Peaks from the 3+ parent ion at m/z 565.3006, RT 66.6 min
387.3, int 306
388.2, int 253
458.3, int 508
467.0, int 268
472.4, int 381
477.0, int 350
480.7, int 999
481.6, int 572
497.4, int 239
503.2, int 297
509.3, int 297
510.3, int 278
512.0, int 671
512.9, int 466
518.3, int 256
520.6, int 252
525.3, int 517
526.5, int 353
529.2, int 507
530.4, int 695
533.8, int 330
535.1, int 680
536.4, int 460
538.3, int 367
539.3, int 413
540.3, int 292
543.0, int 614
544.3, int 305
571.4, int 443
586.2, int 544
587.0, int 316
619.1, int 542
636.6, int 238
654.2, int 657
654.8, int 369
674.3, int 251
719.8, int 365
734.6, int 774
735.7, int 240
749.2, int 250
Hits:
* [+57.0215]-RTSSEDNLYLAVLR (very low, 30%)
Neutral mass: 1692.880 Da
Explained peaks: 387.3 -> y3, 458.3 -> y4, 480.7 -> b8++, 571.4 -> y5, 619.1 -> b10++, 734.6 -> y6, 735.7 -> y6 M+1

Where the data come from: Organism(s): Homo sapiens. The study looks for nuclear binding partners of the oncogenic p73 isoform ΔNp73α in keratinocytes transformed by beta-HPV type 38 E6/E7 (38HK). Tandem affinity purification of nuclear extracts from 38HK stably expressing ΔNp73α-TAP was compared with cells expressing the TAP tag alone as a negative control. The sample: strain: 38HK (HPV38 E6/E7-transformed keratinocytes); material: nuclear protein extract; extract: tandem affinity purification (IgG then calmodulin). The proteins had been digested by trypsin. Tandem mass spectra were obtained on LTQ Orbitrap Elite by means of CID fragmentation. MS2 resolution: low (0.5 m/z tolerance).